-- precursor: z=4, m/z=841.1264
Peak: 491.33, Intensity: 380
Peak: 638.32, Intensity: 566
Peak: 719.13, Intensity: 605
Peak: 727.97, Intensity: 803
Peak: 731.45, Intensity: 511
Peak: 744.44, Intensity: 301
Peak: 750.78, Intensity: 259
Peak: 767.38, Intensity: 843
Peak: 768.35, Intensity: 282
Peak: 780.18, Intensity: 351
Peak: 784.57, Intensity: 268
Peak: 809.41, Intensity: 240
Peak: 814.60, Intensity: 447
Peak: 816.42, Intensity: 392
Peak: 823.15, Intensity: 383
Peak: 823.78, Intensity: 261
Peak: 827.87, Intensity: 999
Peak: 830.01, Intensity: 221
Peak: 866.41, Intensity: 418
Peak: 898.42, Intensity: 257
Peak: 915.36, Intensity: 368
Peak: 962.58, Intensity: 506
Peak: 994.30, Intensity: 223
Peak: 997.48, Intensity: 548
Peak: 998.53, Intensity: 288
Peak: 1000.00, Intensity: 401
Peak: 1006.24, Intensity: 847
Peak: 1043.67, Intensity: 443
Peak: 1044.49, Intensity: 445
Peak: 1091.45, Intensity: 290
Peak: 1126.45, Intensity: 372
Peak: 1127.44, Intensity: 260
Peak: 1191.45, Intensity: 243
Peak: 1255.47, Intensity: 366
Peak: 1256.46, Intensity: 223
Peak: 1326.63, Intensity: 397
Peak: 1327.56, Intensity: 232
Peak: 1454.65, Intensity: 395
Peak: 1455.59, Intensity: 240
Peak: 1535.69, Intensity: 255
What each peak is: 731.45 is y(7), 1535.69 is y(17), 1191.45 is y(24)(2+), 1091.45 is b(9)-18, 1006.24 is y(29)(3+) or y(10)
Sequence: ESESC[Carbamidomethyl]DC[Carbamidomethyl]LQGFQM[Oxidation]THSLGGGTGSGMGTLLISK (50%); ESESC[Carbamidomethyl]DC[Carbamidomethyl]LQGFQMTHSLGGGTGSGM[Oxidation]GTLLISK (10%)
Neutral mass: 3360.476 Da

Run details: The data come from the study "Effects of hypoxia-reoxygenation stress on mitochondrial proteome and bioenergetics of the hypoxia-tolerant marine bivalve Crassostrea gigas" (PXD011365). The material is from Magallana gigas. Conditions of this sample: material: gill mitochondria; extract: phosphoprotein-enriched mitochondrial proteins. The protease used was trypsin. Fragmentation: CID. Low-resolution MS/MS; allow 0.5 m/z on fragment masses.